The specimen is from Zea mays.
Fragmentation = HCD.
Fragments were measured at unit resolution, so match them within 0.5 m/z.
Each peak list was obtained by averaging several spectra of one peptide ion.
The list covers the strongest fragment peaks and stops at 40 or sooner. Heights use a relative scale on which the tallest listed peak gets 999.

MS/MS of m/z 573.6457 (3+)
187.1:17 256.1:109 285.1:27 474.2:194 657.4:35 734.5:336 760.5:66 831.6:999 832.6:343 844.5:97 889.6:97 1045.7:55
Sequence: RSDDSLITPWILFR
Assignment confidence: high, 90%
Molecular formula: C79H123N21O22 | Intensity explained: 83%
Explained peaks:
| m/z | ion |
|---|---|
| 734.5 | y5 |
| 831.6 | y6 |
| 1045.7 | y8 |
| 474.2 | b4 |
| 657.4 | b6-NH3 |
| 832.6 | y6 isotope |